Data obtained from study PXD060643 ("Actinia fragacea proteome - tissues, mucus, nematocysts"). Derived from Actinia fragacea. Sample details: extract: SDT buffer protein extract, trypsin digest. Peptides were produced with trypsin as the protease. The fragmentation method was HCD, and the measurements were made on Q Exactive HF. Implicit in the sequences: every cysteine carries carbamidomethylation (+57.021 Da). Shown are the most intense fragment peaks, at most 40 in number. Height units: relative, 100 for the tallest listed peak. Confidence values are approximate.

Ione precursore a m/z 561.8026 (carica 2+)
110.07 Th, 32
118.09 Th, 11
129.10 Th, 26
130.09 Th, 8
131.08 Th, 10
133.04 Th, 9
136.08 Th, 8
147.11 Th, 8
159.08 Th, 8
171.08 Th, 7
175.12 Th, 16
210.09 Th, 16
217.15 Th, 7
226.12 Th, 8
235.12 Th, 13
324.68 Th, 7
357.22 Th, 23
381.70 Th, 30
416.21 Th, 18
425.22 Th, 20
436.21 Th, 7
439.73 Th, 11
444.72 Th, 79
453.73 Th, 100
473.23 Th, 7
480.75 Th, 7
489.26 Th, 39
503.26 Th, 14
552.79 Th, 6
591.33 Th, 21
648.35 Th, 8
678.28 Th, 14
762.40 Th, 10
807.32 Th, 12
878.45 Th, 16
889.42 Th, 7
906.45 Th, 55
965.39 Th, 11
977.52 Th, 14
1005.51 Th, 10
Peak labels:
- y1, 118.09
- y2, 217.15
- b3, 357.22
- b5, 591.33
- b6, 648.35
- b6²⁺, 324.68
- b7, 762.40
- b7²⁺, 381.70
- b8²⁺, 425.22
- b9, 906.45
- b9²⁺, 453.73
- b10, 1005.51
- b10²⁺, 503.26
- b8-H2O²⁺, 416.21
- b9-NH3, 889.42
- b9-H2O²⁺, 444.72
- a9, 878.45
- a10, 977.52
- prec-H2O²⁺, 552.79
- int. PH, 235.12
- imm H, 110.07
Proposed peptides:
- VTRPHGNSGVV (very high)
Mods: none
Elemental formula: C47H79N17O15
Calculated monoisotopic mass: 1121.5942 Da
Precursor mass error: -3.1 ppm
Backbone bonds with an ion: 7 of 10
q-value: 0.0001
From protein: Large ribosomal subunit protein eL33 (LOC116289970, A0A6P8HJL8)
Location: 77-87
Stretches of unproven order: V1-R3, P4-H5